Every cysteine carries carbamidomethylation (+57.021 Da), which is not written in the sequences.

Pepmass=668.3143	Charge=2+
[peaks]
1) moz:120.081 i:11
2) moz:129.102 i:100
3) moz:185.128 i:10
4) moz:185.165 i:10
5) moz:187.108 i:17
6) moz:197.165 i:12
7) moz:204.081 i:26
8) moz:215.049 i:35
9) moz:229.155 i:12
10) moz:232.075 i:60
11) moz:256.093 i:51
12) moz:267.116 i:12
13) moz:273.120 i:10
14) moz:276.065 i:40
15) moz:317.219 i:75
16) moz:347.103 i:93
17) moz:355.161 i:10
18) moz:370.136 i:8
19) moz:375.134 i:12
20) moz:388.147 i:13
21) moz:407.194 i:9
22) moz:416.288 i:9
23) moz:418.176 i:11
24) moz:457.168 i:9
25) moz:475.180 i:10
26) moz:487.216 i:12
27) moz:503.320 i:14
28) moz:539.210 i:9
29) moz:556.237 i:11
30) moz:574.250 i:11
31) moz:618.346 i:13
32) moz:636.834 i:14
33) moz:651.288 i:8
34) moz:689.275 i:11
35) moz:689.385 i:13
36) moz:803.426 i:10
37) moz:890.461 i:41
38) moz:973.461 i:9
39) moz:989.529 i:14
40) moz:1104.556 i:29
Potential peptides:
1. ACDVSNADSVKGL (almost certain, 99%)
Modified residues: only the fixed ones
Theoretical neutral mass: 1334.6136 Da
Share of listed intensity explained: 55%
Bonds covered: 9 of 12
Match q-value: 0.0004
Residues the ladder does not order: A1-C2, K11-L13
Peak assignments: int VS at 187.11; a2 at 204.08; b2 at 232.08; int SNA at 273.12; int CD at 276.07; y3 at 317.22; b3 at 347.10; int CDV at 375.13; int SNAD at 388.15; y4 at 416.29; y5 at 503.32; y6 at 618.35; y7 at 689.39; y8 at 803.43; y9 at 890.46; y10 at 989.53; y11 at 1104.56

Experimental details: The sample originates from Caenorhabditis elegans. Recorded for this sample: strain: syp-4::ha(ie29); gfp::cosa-1(meIs8); genotype: HA-tagged SYP-4, GFP-tagged COSA-1; material: meiotic nuclei from germline; time: young adult (48 hours after L1); medium: peptone-enriched nematode growth medium with E. coli OP50; treatment: bait: anti-HA antibody (SYP-4::HA); extract: anti-HA immunoprecipitation, in-gel digestion. Digestion protease: chymotrypsin.